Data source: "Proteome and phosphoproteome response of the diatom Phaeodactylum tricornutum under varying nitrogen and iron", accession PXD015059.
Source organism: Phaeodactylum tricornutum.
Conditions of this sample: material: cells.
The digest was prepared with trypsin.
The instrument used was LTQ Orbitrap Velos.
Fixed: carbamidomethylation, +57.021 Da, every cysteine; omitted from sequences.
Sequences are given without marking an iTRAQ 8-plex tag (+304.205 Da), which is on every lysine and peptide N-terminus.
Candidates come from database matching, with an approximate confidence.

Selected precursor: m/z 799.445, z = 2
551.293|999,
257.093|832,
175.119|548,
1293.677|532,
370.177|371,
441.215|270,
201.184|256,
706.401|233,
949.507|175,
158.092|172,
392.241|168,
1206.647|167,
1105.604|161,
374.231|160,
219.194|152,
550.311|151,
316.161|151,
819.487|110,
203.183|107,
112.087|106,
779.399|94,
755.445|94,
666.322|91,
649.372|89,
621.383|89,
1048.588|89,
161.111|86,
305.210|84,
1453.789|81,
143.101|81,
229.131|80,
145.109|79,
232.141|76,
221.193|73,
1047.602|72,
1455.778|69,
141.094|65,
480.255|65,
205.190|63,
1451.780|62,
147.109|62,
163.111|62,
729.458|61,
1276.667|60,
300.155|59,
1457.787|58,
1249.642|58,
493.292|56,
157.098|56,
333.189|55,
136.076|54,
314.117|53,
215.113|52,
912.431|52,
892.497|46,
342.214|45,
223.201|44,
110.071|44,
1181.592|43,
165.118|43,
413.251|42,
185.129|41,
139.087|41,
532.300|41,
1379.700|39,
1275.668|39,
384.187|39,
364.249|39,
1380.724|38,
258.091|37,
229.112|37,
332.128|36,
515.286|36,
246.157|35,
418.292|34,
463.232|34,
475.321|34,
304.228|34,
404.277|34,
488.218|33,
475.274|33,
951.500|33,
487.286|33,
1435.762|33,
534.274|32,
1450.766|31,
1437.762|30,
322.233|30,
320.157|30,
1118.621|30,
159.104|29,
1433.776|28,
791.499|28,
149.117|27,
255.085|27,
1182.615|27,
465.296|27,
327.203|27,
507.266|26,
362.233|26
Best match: STGVGIIDAFTGR (99%)
Mods: only the fixed ones | Share of listed intensity explained: 46% | Backbone bonds with an ion: 12 of 12 | Organism: Phaeodactylum tricornutum | Measured neutral mass: 1596.875 Da | Order not fixed by the main ion series: none
Fragment assignments:
- immonium R-17, 112.087
- int(GV), 157.098
- y1-17, 158.092
- y1, 175.119
- y2-17, 215.113
- y2, 232.141
- int(IDA), 300.155
- whole tag, 305.210
- y3-17, 316.161
- int(GVGI), 327.203
- y3, 333.189
- a1, 364.249
- b1, 392.241
- y4-17, 463.232
- a2, 465.296
- b2-18, 475.274
- y4, 480.255
- b2, 493.292
- b3-18, 532.300
- y5-17, 534.274
- b3, 550.311
- y5, 551.293
- a4, 621.383
- b4, 649.372
- y6, 666.322
- b5, 706.401
- y7, 779.399
- b6, 819.487
- y8, 892.497
- y9, 949.507
- b8, 1047.602
- y10, 1048.588
- y11, 1105.604
- b9, 1118.621
- y12, 1206.647